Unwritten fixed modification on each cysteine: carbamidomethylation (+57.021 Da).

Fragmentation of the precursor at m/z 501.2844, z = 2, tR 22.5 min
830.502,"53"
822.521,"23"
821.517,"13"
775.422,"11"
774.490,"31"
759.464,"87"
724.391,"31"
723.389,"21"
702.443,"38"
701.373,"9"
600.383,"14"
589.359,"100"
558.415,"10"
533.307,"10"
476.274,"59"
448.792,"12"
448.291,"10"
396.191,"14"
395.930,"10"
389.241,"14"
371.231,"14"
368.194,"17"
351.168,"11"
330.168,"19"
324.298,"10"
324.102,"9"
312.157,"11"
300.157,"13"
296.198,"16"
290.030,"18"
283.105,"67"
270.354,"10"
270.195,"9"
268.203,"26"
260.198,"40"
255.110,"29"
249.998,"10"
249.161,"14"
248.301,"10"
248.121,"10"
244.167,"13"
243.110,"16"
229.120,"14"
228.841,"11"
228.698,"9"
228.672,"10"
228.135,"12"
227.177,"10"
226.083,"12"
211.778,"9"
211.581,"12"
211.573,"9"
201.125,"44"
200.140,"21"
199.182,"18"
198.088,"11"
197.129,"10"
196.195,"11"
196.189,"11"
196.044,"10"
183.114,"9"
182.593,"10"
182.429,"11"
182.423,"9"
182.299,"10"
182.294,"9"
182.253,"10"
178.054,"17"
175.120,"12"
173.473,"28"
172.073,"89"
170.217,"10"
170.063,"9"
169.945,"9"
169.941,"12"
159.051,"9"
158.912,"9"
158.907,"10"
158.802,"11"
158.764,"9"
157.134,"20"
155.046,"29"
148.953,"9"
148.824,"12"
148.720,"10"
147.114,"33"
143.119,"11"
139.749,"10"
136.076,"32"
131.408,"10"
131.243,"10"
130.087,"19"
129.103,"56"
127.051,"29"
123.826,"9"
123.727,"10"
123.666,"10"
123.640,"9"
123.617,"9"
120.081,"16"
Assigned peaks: {"y1-H2O": 129.103, "y1-NH3": 130.087, "y1": 147.114, "b2-NH3": 155.046, "b2": 172.073, "b3-NH3": 226.083, "b3": 243.110, "y2": 260.198, "b4-NH3": 283.105, "LSE-H2O internal": 312.157, "LSE internal": 330.168, "y3-H2O": 371.231, "y3": 389.241, "b5-NH3": 396.191, "y4": 476.274, "y5": 589.359, "y6": 702.443, "y7": 759.464, "y8": 830.502}
Proposed sequence: GNAGLLSEIK (0.99)
Chemical formula: C43H76N12O15
Theoretical neutral mass: 1000.5553 Da
Bond coverage: 8 of 9
From protein: Putative phosphoglucomutase (pgm, A0A6G7GY81)
Species: Kuenenia stuttgartiensis
Neutral mass: 1000.554 Da
Order taken from the database: G1-N2

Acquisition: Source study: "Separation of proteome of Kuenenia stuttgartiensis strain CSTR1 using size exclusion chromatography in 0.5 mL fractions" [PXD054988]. In terms of species, the sample is from Candidatus Kuenenia stuttgartensis. Experimental condition: run type: fraction series; strain: CSTR1; material: cell extract; extract: size exclusion fraction F18 (0.5 mL); fraction: F18. The sample was digested using trypsin. Data were collected with HCD fragmentation on Orbitrap Fusion.